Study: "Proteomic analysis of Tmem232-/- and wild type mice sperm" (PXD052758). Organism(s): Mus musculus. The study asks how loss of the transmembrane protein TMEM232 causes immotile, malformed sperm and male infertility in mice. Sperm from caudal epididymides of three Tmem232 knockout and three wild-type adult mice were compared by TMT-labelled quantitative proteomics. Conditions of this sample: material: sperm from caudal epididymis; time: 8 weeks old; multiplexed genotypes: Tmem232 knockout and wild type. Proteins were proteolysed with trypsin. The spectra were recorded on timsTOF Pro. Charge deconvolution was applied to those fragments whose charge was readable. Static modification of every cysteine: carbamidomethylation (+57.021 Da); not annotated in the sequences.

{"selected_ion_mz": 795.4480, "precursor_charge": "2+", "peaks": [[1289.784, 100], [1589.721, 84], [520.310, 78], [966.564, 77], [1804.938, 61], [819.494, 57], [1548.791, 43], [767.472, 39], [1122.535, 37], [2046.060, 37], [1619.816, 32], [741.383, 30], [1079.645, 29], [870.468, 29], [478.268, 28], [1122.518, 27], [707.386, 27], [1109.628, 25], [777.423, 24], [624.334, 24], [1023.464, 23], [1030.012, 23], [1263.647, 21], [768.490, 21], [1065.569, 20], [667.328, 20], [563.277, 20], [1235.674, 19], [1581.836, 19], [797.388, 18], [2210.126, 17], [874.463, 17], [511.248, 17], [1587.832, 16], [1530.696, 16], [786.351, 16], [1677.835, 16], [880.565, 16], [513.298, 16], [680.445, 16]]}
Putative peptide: DGQPLLFLSVPYIK (confidence 90%)
Modified residues: none
Elemental formula: C77H120N16O20
Calculated mass: 1588.8865 Da
Share of listed intensity explained: 30%
Bonds covered: 5 of 13
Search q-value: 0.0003
Taxon: Mus musculus
Residues whose order the peaks leave open: D1-Q3, P4-L5, L8-V10, P11-K14
What each peak is: [(511.25, "b5"), (520.31, "y4"), (624.33, "b6"), (819.49, "y7"), (966.56, "y8"), (1079.65, "y9"), (1289.78, "y11")]